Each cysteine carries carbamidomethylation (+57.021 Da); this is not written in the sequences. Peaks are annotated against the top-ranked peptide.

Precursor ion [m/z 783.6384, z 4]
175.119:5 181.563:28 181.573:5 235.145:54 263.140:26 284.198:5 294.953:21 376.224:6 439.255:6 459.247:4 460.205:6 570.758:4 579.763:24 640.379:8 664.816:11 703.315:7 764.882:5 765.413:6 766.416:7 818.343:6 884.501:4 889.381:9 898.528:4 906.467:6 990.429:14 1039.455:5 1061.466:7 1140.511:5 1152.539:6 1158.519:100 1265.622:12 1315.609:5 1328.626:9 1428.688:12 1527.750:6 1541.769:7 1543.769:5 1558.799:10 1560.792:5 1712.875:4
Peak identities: 175.119 -> y1; 235.145 -> a2; 263.140 -> b2; 284.198 -> int. IK[+42.0106]; 376.224 -> b3; 459.247 -> y3; 570.758 -> y10-18^2+; 579.763 -> y10^2+; 664.816 -> y11^2+; 703.315 -> y5; 818.343 -> y6; 889.381 -> y7; 990.429 -> y8; 1061.466 -> y9; 1140.511 -> y10-18; 1158.519 -> y10; 1328.626 -> y11; 1527.750 -> b13
Ranked matches:
* YVILNDVHVDIMDYIK[+42.0106]PATADDEHFR (high)
Mods: acetylation on K16
Molecular formula: C141H211N35O44S
Bond coverage: 12 of 25
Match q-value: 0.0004
Protein: Coatomer subunit beta (SEC26, P41810)
Position in protein: 832-857
Protein's organism: Saccharomyces cerevisiae

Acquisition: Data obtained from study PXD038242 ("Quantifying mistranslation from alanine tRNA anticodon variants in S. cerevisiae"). Species of origin: Saccharomyces cerevisiae. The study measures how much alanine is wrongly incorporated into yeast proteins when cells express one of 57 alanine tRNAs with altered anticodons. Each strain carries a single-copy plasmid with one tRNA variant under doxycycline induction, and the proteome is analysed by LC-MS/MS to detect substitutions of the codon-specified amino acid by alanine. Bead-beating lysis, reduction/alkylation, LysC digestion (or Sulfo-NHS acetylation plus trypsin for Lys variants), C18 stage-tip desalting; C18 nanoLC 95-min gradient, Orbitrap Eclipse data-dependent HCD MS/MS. Recorded for this sample: material: cells; medium: medium lacking leucine and uracil. For digestion, trypsin was used. Fragment spectra were generated by HCD and measured on Orbitrap Eclipse.